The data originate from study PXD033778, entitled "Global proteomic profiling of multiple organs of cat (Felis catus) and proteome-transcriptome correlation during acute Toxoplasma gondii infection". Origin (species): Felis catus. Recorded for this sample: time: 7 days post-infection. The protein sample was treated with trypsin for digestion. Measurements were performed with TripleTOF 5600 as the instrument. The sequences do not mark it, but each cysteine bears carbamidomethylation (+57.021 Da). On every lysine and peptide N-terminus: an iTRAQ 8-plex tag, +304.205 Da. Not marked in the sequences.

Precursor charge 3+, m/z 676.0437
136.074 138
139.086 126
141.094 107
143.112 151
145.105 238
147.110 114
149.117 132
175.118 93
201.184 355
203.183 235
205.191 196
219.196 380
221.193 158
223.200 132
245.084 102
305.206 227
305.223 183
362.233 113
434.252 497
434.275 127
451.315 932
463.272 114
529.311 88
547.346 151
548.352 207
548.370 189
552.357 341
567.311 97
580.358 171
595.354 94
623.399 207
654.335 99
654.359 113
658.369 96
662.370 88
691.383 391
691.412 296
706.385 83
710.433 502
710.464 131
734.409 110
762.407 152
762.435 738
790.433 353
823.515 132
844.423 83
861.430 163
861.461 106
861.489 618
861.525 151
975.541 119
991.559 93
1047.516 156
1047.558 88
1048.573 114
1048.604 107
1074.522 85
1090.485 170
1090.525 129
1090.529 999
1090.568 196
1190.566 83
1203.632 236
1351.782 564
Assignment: ELENANDLLSATK
Match confidence: confident, 99%
Modifications: only the fixed ones; Elemental formula: C73[13C]14H148N22[15N]2O30; Matched intensity: 33%; Bond coverage: 10 of 12; Protein match: Nucleoprotein TPR (TPR, A0ABI7WAT2); Taxon: Felis catus; Observed mass: 2025.109 Da
Peak labels:
mz,ion
434.252,b(1)
451.315,y(1)
547.346,b(2)
552.357,y(2)
623.399,y(3)
658.369,b(3)-H2O
710.433,y(4)
790.433,b(4)
823.515,y(5)
844.423,b(5)-NH3
861.461,b(5)
1090.529,b(7)
1203.632,b(8)